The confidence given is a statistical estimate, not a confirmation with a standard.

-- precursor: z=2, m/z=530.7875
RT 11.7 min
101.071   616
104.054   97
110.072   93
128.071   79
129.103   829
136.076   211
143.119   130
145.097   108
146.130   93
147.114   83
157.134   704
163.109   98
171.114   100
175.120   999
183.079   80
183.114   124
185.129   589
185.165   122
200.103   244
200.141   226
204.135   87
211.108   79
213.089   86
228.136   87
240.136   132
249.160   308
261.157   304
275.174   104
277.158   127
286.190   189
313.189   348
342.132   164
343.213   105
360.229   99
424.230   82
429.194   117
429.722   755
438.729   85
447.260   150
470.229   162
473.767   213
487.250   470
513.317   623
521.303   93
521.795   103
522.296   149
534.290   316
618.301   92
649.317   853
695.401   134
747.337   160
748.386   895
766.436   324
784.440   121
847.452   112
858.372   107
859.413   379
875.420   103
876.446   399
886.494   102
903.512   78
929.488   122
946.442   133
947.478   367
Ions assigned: 147.114 y1 +K | 204.135 y2 +G | 261.157 y3 +G | 360.229 y4 +V | 447.260 y5 +S | 534.290 y6 +S | 649.317 y7 +D | 748.386 y8 +V | 876.446 y9 +Q | 438.729 y9²⁺ | 947.478 y10 +A | 185.129 b2 +LA | 313.189 b3 +Q | 129.103 y1-H2O | 859.413 y9-NH3 | 429.722 y9-H2O²⁺ | 157.134 a2 | 200.103 internal AQ | 200.141 internal QV-CO | 228.136 internal QV | 101.071 Imm-Q
Best candidate: LAQVDSSVGGK
Posterior probability: 99%
Chemical formula: C44H77N13O17 | Mass error: +4.2 ppm | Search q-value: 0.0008

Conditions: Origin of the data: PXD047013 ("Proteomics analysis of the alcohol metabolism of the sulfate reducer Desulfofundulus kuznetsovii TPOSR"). Material from Desulfofundulus sp. TPOSR was analysed. Sample conditions: strain: TPOSR (DSM 110707); genome: GCF_011393055.1; material: cells; treatment: lactate (20 mM) as electron donor; time: mid-exponential phase. Protease: trypsin. Instrument: Orbitrap Exploris 480, HCD.